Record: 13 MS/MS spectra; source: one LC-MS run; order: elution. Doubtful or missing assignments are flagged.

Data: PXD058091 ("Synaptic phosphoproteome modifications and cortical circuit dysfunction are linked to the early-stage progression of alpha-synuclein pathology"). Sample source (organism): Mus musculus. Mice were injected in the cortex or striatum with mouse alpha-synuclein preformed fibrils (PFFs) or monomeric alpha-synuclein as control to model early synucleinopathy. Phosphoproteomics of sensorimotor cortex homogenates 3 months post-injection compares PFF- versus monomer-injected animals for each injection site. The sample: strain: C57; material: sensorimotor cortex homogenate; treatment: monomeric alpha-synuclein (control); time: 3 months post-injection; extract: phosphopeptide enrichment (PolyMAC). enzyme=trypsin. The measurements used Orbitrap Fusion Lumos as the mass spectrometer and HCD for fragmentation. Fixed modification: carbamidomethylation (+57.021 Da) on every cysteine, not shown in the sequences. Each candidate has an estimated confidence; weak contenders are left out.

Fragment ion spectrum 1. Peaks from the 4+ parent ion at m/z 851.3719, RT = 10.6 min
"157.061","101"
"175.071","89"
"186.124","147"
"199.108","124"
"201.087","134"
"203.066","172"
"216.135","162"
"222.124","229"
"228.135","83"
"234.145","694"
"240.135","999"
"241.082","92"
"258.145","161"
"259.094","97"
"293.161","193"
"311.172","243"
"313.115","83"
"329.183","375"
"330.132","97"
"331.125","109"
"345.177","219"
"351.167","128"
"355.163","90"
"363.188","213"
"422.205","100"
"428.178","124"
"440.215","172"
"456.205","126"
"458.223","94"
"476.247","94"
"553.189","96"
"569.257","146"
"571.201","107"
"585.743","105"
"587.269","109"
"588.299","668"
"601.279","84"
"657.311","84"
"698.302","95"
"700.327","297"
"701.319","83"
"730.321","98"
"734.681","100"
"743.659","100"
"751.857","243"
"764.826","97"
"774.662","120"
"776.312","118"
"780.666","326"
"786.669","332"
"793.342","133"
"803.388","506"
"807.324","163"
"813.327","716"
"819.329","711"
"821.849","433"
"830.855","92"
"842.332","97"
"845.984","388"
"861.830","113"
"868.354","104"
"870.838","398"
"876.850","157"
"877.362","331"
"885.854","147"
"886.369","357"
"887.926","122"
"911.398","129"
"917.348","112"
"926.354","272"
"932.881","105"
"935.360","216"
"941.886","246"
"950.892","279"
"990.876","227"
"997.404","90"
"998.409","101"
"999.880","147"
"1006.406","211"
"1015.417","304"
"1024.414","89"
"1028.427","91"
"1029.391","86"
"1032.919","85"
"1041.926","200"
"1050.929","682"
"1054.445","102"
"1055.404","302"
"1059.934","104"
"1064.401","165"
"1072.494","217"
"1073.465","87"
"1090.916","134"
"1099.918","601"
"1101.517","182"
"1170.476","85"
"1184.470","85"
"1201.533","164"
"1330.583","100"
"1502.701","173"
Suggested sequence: SDQS(ph)STEDSGKPTGGNSGKPTGGDSGKPTEAGSNK 20% or SDQSS(ph)TEDSGKPTGGNSGKPTGGDSGKPTEAGSNK 15% or SDQSST(ph)EDSGKPTGGNSGKPTGGDSGKPTEAGSNK 10% or SDQSSTEDS(ph)GKPTGGNSGKPTGGDSGKPTEAGSNK 10% or anything else 45%
Positional isomers that this scan does not fully resolve.
Matched peaks (first sequence): 175.07 a2 | 203.07 b2 | 313.12 b3-H2O | 331.13 b3 | 476.25 y5 | 751.86 y16^2 | 803.39 y8 | 887.93 y19^2 | 1502.70 y16

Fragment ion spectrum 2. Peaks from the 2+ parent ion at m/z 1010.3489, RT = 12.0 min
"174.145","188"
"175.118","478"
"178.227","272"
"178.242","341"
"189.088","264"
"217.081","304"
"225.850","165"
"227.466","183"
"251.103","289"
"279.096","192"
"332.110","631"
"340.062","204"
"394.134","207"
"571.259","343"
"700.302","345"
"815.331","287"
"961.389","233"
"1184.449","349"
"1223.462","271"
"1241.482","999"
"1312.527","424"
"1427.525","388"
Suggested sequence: SEDYDAGGS(ph)QDDEGSHDR 99%
Mods: phosphorylation on S9 | Backbone bonds with an ion: 6 of 17
Matched peaks: 175.12 y1 | 189.09 a2 | 217.08 b2 | 251.10 internal-DY-CO | 279.10 internal-DY | 332.11 b3 | 571.26 y5 | 700.30 y6 | 815.33 y7 | 1184.45 y11-H3PO4 | 1241.48 y12-H3PO4 | 1312.53 y13-H3PO4

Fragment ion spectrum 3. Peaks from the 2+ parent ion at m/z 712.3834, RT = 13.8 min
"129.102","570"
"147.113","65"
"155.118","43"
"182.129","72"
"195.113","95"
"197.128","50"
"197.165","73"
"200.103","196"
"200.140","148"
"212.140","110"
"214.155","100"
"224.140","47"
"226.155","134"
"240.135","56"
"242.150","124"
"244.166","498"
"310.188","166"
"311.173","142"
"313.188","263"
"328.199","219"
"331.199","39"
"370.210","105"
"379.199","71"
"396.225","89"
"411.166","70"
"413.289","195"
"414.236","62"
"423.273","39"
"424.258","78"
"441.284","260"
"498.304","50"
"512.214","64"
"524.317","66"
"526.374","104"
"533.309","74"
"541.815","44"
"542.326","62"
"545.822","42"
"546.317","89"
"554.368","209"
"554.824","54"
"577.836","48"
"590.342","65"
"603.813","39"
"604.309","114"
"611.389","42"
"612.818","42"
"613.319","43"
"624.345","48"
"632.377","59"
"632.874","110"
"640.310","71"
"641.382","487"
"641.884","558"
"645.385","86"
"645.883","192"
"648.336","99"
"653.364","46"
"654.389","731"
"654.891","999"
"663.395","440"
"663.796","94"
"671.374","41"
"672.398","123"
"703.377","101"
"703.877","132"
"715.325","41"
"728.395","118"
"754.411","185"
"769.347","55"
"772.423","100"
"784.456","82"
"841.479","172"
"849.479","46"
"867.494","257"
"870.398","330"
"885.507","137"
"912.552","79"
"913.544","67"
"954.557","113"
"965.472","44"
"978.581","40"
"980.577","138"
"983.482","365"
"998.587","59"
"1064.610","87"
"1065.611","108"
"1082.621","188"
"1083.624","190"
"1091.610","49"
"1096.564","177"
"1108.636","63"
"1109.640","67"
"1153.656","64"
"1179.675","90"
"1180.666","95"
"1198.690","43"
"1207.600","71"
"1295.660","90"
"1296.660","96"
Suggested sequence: KAQIITEKTS(ph)PK 98%
Mods: phosphorylation on S10 | Backbone bonds with an ion: 11 of 11
Matched peaks: 129.10 y1-H2O | 147.11 y1 | 182.13 b2-H2O | 200.10 internal-AQ | 200.14 b2 | 214.16 internal-QI-CO | 226.16 y2-H2O | 242.15 internal-QI | 244.17 y2 | 310.19 b3-H2O | 311.17 b3-NH3 | 313.19 y3-H3PO4 | 328.20 b3 | 411.17 y3 | 413.29 a4 | 414.24 y4-H3PO4 | 423.27 b4-H2O | 424.26 b4-NH3 | 441.28 b4 | 498.30 b9-H2O^2 | 512.21 y4 | 526.37 a5 | 541.82 b10-H3PO4^2 | 542.33 y5-H3PO4 | 554.37 b5 | 590.34 b11-H3PO4^2 | 603.81 y10-H2O^2 | 604.31 y10-NH3^2 | 612.82 y10^2 | 613.32 y10^2 13C | 640.31 y5 | 648.34 y11^2 | 663.40 precursor-H3PO4^2 | 671.37 y6-H3PO4 | 703.38 precursor-H2O^2 | 703.88 precursor-NH3^2 | 769.35 y6 | 772.42 y7-H3PO4 | 784.46 b7 | 870.40 y7 | 885.51 y8-H3PO4 | 912.55 b8 | 965.47 y8-H2O | 983.48 y8 | 998.59 y9-H3PO4 | 1082.62 b10-H3PO4 | 1083.62 b10-H3PO4 13C | 1096.56 y9 | 1179.68 b11-H3PO4 | 1207.60 y10-NH3 | 1295.66 y11 | 1296.66 y11 13C

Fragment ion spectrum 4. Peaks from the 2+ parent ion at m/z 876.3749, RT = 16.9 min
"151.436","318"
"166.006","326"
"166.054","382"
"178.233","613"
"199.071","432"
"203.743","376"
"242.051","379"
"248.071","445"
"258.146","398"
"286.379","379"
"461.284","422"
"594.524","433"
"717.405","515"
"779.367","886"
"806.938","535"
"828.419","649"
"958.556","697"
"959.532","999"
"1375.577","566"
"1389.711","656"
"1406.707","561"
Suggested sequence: SCSS(ph)YELQQQGTKR 50% or SCS(ph)SYELQQQGTKR 35% or anything else 15%
Positional isomers that this scan does not fully resolve.
Matched peaks (first sequence): 248.07 b2 | 461.28 y4 | 717.41 y6 | 828.42 y7-NH3 | 958.56 y8 | 1406.71 y12-H3PO4

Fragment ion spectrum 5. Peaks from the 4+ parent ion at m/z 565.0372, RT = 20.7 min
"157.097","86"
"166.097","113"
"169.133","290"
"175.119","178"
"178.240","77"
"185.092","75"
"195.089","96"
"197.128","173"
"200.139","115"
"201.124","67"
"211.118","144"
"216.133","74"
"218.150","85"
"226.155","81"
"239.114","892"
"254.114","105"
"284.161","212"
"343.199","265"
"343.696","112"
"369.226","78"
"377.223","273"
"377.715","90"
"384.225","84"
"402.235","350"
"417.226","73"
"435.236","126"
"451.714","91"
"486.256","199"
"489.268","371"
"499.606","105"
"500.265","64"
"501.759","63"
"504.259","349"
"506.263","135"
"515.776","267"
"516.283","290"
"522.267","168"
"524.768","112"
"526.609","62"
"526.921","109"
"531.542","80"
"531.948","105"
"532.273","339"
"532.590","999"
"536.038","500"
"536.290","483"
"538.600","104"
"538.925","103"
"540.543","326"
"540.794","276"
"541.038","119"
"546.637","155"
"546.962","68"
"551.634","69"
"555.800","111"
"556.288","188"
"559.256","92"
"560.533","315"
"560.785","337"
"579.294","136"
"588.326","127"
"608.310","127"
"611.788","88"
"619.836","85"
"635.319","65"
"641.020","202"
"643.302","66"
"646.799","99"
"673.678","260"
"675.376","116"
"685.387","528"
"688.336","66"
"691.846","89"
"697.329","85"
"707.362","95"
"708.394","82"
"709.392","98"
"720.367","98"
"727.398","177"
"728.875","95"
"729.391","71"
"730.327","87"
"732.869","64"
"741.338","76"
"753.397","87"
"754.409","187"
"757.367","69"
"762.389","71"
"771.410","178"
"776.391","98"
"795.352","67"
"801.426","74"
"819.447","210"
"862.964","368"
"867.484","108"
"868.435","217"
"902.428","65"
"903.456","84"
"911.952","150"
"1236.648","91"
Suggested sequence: HTPVSPSSKNEKLS(ph)PVSPSAK 98%
Mods: phosphorylation on S14 | Backbone bonds with an ion: 10 of 20
Matched peaks: 157.10 internal-SP-CO | 169.13 internal-PV-CO | 185.09 internal-SP | 197.13 internal-PV | 200.14 y2-H2O | 201.12 y2-NH3 | 211.12 a2 | 216.13 internal-SK | 218.15 y2 | 239.11 b2 | 284.16 internal-PVS | 343.20 y7^2 | 384.23 y4-H2O | 402.24 y4 | 417.23 b4-H2O | 435.24 b4 | 489.27 y5 | 504.26 b5-H2O | 522.27 b5 | 540.54 precursor-H3PO4^4 | 540.79 precursor-H3PO4^4 13C | 560.53 precursor-H2O^4 | 560.79 precursor-NH3^4 | 579.29 y16^3 | 608.31 y17^3 | 619.84 y12-H3PO4^2 | 643.30 internal-PSSKNE | 673.68 y19^3 | 685.39 y7 | 688.34 b7-H2O | 707.36 y20^3 | 727.40 y14-H3PO4^2 | 732.87 y13^2 | 754.41 y8-H3PO4 | 776.39 y14^2 | 819.45 y16-H3PO4^2 | 862.96 y17-H3PO4^2 | 867.48 y9-H3PO4 | 868.44 y16^2 | 911.95 y17^2

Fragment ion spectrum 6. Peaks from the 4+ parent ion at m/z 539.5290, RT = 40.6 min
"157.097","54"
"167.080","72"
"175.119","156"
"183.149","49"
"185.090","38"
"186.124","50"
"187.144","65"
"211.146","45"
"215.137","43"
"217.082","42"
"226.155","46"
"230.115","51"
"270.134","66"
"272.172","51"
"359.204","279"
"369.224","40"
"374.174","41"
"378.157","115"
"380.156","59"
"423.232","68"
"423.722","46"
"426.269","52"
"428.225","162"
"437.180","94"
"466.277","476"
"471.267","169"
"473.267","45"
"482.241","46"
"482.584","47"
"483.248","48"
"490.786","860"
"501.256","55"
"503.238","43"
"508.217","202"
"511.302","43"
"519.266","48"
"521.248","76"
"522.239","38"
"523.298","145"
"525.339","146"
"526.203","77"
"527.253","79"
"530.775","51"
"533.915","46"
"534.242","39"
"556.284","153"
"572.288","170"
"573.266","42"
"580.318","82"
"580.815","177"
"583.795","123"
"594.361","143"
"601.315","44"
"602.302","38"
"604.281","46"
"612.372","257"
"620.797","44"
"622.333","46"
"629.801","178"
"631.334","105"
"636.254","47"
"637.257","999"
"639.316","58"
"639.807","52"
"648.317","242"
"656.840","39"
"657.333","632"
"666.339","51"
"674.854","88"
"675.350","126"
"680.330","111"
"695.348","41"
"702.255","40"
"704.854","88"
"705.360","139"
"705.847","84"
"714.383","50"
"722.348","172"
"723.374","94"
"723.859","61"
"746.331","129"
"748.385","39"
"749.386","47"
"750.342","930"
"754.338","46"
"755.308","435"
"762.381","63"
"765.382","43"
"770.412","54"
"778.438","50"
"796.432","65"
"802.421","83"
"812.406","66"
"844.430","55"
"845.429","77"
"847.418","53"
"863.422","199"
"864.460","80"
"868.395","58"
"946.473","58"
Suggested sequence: KPLSVSPSTDGLRSPS(ph)PPPR 65% or KPLSVSPSTDGLRS(ph)PSPPPR 30%
Positional isomers that this scan does not fully resolve.
Matched peaks (first sequence): 175.12 y1 | 226.16 b2 | 272.17 y2 | 369.22 y3 | 426.27 b4 | 466.28 y4 | 523.30 y10-H3PO4^2 | 525.34 b5 | 572.29 y10^2 | 580.82 y11-H3PO4^2 | 594.36 b6-H2O | 612.37 b6 | 620.80 y11-H2O^2 | 629.80 y11^2 | 631.33 y12-H3PO4^2 | 674.85 y13-H3PO4^2 | 675.35 y13-H3PO4^2 13C | 680.33 y12^2 | 723.37 y14-H3PO4^2 | 796.43 b16-H3PO4^2

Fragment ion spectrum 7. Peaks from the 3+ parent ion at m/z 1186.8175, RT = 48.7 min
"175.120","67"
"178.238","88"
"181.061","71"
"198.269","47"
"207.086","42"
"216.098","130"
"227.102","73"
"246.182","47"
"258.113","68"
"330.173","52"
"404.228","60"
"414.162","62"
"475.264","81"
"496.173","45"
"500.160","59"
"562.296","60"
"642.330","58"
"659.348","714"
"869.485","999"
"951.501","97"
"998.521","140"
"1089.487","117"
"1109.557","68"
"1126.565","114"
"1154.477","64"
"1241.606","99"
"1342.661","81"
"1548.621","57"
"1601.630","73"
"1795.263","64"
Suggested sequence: SQSELDDQHDYDS(ph)VASDEDTDQEPLPSAGATR 30% or SQS(ph)ELDDQHDYDSVASDEDTDQEPLPSAGATR 25% or SQSELDDQHDYDSVAS(ph)DEDTDQEPLPSAGATR 25% or anything else 20%
Positional isomers that this scan does not fully resolve.
Matched peaks (first sequence): 175.12 y1 | 216.10 b2 | 227.10 internal-EP | 330.17 y7^2 | 404.23 y4 | 414.16 b4-H2O | 475.26 y5 | 562.30 y6 | 642.33 y7-NH3 | 659.35 y7 | 869.49 y9 | 998.52 y10 | 1109.56 y11-NH3 | 1126.57 y11 | 1241.61 y12 | 1342.66 y13 | 1601.63 b14-H3PO4

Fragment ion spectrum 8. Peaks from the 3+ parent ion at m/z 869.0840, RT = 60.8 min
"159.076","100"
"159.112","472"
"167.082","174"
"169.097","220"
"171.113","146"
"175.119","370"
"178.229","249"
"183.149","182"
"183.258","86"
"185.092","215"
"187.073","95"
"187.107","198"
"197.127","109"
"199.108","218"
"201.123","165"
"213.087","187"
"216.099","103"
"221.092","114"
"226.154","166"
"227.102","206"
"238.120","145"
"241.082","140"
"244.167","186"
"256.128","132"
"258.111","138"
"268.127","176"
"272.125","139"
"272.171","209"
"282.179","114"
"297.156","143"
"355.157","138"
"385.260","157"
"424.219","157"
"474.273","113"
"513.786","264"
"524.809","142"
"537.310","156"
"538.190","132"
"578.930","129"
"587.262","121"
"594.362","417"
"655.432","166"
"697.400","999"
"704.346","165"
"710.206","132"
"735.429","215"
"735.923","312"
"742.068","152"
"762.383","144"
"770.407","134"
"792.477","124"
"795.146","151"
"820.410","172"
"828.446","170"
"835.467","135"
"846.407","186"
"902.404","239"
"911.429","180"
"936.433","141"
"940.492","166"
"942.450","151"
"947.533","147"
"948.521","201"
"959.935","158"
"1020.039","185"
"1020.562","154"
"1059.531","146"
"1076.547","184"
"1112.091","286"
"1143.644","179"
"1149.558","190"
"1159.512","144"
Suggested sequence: SVYGVTDETQSQS(ph)PVHIPSQPIR 75% or SVYGVTDETQS(ph)QSPVHIPSQPIR 10% or anything else 15%
Positional isomers that this scan does not fully resolve.
Matched peaks (first sequence): 159.11 a2 | 169.10 b2-H2O | 175.12 y1 | 187.11 b2 | 385.26 y3 | 474.27 y8^2 | 697.40 y6 | 792.48 y7-H2O | 942.45 y16^2 | 947.53 y8 | 1143.64 y10 | 1159.51 b21^2

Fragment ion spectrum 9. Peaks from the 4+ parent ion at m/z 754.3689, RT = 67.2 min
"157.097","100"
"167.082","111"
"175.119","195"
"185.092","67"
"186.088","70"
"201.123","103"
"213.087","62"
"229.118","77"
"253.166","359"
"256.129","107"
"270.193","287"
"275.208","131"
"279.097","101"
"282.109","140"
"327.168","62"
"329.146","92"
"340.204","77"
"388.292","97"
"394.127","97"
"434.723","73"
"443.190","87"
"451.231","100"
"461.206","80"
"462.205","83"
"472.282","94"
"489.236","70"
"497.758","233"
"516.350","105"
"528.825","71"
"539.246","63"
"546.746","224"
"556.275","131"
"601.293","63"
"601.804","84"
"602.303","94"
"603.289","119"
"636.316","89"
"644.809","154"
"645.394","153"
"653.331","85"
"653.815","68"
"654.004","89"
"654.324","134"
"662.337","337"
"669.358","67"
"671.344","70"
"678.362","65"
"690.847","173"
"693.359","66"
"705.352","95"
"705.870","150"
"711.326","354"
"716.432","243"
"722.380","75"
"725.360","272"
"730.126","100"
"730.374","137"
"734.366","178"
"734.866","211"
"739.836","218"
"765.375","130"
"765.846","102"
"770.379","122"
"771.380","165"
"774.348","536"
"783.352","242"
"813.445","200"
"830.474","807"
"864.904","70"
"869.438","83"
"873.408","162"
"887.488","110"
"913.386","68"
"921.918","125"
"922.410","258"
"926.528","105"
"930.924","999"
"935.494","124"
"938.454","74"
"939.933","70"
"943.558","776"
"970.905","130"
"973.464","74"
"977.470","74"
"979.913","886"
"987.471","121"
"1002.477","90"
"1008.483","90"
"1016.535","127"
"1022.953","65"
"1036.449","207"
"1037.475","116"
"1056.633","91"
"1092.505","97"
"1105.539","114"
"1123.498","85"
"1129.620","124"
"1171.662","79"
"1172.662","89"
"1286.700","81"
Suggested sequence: LRPSRS(ph)AEDLTDGSYDDILNAEQLKK 55% or LRPS(ph)RSAEDLTDGSYDDILNAEQLKK 40%
Positional isomers that this scan does not fully resolve.
Matched peaks (first sequence): 157.10 internal-PS-CO | 167.08 internal-PS-H2O | 175.12 b3-H2O^2 | 185.09 internal-PS | 186.09 internal-NA | 201.12 internal-DL-CO | 229.12 internal-DL | 253.17 b2-NH3 | 270.19 b2 | 275.21 y2 | 279.10 internal-YD | 329.15 internal-AEQ | 340.20 b6-H3PO4^2 | 388.29 y3 | 394.13 internal-YDD | 443.19 internal-NAEQ | 472.28 y8^2 | 489.24 b8^2 | 497.76 b9-H3PO4^2 | 516.35 y4 | 528.83 y9^2 | 546.75 b9^2 | 603.29 b10^2 | 644.81 b11-H2O^2 | 645.39 y5 | 653.82 b11^2 | 662.34 b12-H3PO4^2 | 690.85 b13-H3PO4^2 | 711.33 b12^2 | 716.43 y6 | 734.37 b14-H3PO4^2 | 734.87 b14-H3PO4^2 13C | 739.84 b13^2 | 774.35 b14-H2O^2 | 783.35 b14^2 | 813.45 y7-NH3 | 830.47 y7 | 873.41 b16-H3PO4^2 | 913.39 b16-H2O^2 | 926.53 y8-NH3 | 930.92 b17-H3PO4^2 | 943.56 y8 | 970.91 b17-H2O^2 | 979.91 b17^2 | 987.47 b18-H3PO4^2 | 1036.45 b18^2 | 1056.63 y9 | 1171.66 y10 | 1172.66 y10 13C | 1286.70 y11

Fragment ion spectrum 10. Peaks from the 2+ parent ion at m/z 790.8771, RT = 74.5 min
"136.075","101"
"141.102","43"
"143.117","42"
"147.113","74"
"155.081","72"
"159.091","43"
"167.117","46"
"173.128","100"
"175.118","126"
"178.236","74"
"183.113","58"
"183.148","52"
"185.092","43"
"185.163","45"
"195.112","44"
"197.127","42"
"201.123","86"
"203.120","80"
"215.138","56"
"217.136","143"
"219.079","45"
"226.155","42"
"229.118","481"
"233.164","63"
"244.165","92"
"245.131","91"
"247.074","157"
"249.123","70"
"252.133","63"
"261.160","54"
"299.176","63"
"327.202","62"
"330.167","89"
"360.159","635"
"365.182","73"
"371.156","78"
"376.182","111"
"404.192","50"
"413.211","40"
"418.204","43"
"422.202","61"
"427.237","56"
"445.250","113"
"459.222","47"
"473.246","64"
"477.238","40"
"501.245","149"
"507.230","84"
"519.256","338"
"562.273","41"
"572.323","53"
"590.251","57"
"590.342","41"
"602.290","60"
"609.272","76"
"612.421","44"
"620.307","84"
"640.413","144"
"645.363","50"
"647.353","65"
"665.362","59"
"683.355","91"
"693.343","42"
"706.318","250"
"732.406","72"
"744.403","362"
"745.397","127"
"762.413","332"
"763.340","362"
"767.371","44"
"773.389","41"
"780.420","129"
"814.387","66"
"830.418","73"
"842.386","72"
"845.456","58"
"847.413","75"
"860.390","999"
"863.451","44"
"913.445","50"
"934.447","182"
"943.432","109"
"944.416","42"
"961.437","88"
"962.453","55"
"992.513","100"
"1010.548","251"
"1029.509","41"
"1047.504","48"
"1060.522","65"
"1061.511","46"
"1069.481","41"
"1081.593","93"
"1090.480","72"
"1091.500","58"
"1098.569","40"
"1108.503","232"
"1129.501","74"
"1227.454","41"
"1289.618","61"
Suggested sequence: IDMIFTPGPPST(ph)PK 90% or IDMIFTPGPPS(ph)TPK 5%
Positional isomers that this scan does not fully resolve.
Mods: phosphorylation on T12 | Backbone bonds with an ion: 10 of 13
Matched peaks (first sequence): 147.11 y1 | 155.08 internal-PG | 167.12 internal-PP-CO | 185.09 internal-PS | 195.11 internal-PP | 201.12 a2 | 217.14 internal-MI-CO | 219.08 internal-DM-CO | 226.16 y2-H2O | 229.12 b2 | 233.16 internal-IF-CO | 244.17 y2 | 245.13 internal-MI | 247.07 internal-DM | 249.12 internal-FT | 252.13 internal-PGP | 261.16 internal-IF | 327.20 y3-H3PO4 | 360.16 b3 | 445.25 a4 | 473.25 b4 | 507.23 internal-DMIF | 602.29 b5-H2O | 609.27 y5 | 620.31 b5 | 665.36 y7-H3PO4 | 706.32 y6 | 762.41 y8-H3PO4 | 763.34 y7 | 842.39 y8-H2O | 860.39 y8 | 863.45 y9-H3PO4 | 943.43 y9-H2O | 944.42 y9-NH3 | 961.44 y9 | 1090.48 y10-H2O | 1108.50 y10

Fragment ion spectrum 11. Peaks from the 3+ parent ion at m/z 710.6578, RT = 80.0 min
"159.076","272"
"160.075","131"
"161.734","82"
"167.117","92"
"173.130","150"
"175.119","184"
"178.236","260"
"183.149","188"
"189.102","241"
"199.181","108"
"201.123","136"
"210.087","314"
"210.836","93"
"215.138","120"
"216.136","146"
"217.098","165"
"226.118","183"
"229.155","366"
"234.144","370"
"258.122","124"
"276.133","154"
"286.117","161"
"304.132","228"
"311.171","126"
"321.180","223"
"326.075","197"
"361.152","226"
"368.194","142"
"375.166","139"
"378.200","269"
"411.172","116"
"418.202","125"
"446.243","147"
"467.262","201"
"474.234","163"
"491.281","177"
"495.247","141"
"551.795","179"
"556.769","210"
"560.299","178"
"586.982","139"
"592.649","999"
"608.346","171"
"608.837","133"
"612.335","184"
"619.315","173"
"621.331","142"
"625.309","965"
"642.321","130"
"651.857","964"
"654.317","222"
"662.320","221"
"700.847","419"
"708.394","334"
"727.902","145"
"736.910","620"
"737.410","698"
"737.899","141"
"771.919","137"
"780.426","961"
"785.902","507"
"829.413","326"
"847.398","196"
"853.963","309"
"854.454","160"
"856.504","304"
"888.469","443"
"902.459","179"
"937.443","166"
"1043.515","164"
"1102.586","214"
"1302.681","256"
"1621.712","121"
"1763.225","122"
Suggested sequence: ASS(ph)FSGISILTRGDS(ph)IGSSK 75% or ASS(ph)FSGISILT(ph)RGDSIGSSK 10% or AS(ph)SFSGISILTRGDS(ph)IGSSK 10%
Positional isomers that this scan does not fully resolve.
Matched peaks (first sequence): 159.08 b2 | 173.13 internal-IS-CO | 201.12 internal-IS | 215.14 internal-LT | 216.14 y2-H2O | 234.14 y2 | 321.18 y3 | 326.08 b3 | 375.17 b4-H3PO4 | 378.20 y4 | 491.28 y5 | 495.25 y10-H3PO4^2 | 551.80 y11-H3PO4^2 | 560.30 y6-H3PO4 | 608.35 y12-H3PO4^2 | 651.86 y13-H3PO4^2 | 700.85 y13^2 | 708.39 y14-H3PO4^2 | 736.91 y15-H3PO4^2 | 737.41 y15-H3PO4^2 13C | 780.43 y16-H3PO4^2 | 785.90 y15^2 | 829.41 y16^2 | 853.96 y17-H3PO4^2 | 888.47 y9-H3PO4 | 937.44 y18-H3PO4^2 | 1102.59 y11-H3PO4 | 1302.68 y13-H3PO4

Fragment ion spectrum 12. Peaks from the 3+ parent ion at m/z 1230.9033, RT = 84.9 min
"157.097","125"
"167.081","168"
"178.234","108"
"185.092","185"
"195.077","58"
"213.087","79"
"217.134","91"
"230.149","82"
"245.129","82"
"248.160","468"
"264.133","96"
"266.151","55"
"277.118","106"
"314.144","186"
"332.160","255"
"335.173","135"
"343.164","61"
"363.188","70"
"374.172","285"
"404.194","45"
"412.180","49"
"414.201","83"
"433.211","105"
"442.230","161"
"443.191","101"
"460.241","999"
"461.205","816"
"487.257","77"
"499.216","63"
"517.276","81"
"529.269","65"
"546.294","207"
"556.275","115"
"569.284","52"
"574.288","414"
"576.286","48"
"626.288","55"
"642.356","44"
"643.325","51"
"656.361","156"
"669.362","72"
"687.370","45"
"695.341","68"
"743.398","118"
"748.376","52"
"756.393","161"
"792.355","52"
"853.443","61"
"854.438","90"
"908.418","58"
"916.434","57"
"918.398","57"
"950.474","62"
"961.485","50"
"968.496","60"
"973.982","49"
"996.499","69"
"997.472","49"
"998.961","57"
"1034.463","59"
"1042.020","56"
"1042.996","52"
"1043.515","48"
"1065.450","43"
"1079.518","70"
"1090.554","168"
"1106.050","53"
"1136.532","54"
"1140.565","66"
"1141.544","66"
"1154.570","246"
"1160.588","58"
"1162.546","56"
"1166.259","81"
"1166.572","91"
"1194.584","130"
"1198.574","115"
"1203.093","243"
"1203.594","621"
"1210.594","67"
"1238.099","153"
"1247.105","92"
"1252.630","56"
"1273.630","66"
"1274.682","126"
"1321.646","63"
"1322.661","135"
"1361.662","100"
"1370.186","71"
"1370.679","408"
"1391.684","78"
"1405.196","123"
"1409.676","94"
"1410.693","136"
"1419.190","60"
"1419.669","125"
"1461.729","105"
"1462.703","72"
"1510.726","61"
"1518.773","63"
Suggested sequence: SPFEIIS(ph)PPAS(ph)PPEMTGQRVPSAPGQESPVPDTK 98%
Mods: phosphorylation on S7 and phosphorylation on S11 | Backbone bonds with an ion: 15 of 33
Matched peaks: 157.10 a2 | 167.08 b2-H2O | 185.09 b2 | 213.09 internal-PD | 217.13 internal-PF-CO | 230.15 y2-H2O | 245.13 internal-PF | 248.16 y2 | 266.15 internal-PPA | 277.12 internal-FE | 332.16 b3 | 363.19 y3 | 374.17 internal-PFE | 412.18 internal-PGQE | 433.21 a4 | 442.23 y4-H2O | 443.19 b4-H2O | 460.24 y4 | 461.21 b4 | 487.26 internal-PFEI | 499.22 internal-PGQES | 529.27 y10^2 | 546.29 a5 | 556.28 b5-H2O | 574.29 b5 | 656.36 y6 | 669.36 b6-H2O | 687.37 b6 | 743.40 y7 | 756.39 b7-H3PO4 | 853.44 b8-H3PO4 | 854.44 y8-H2O | 1106.05 y21^2 | 1154.57 y11 | 1194.58 y23-NH3^2 | 1203.09 y23^2 | 1203.59 y23^2 13C | 1321.65 y26-H3PO4^2 | 1370.19 y27-H3PO4^2 | 1391.68 y14-H2O | 1409.68 y14

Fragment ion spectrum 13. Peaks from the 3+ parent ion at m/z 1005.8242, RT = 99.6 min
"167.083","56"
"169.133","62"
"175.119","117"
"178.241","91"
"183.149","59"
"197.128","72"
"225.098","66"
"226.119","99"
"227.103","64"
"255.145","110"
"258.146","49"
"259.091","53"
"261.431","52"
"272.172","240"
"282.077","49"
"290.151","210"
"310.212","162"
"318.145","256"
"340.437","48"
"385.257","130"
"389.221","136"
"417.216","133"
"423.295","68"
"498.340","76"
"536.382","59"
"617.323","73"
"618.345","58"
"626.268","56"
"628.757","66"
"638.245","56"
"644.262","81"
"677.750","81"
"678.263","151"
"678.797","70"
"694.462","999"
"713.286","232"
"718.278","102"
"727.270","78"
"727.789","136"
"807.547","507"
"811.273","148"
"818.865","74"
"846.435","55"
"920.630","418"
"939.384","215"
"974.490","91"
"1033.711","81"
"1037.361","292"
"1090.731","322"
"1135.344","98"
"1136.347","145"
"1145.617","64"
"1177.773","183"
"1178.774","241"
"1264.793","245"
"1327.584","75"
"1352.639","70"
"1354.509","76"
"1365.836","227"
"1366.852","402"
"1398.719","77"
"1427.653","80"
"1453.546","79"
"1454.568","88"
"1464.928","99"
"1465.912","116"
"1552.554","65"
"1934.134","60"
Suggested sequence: SDSRS(ph)ES(ph)PEPGYVVTSSGLLLPVLLPR 35% or SDS(ph)RSES(ph)PEPGYVVTSSGLLLPVLLPR 30% or S(ph)DSRSES(ph)PEPGYVVTSSGLLLPVLLPR 30%
Positional isomers that this scan does not fully resolve.
Matched peaks (first sequence): 169.13 internal-PV-CO | 175.12 y1 | 197.13 internal-PV | 227.10 internal-PE | 255.15 y2-NH3 | 258.15 internal-SGL | 272.17 y2 | 310.21 internal-LPV | 318.15 internal-PGY | 385.26 y3 | 417.22 internal-PGYV | 423.30 internal-LLPV | 498.34 y4 | 644.26 b6-H3PO4 | 677.75 b12-H3PO4^2 | 694.46 y6 | 807.55 y7 | 811.27 b7-H3PO4 | 920.63 y8 | 1033.71 y9 | 1037.36 b9-H3PO4 | 1090.73 y10 | 1135.34 b9 | 1177.77 y11 | 1178.77 y11 13C | 1264.79 y12 | 1354.51 b12-H3PO4 | 1365.84 y13 | 1453.55 b13-H3PO4 | 1464.93 y14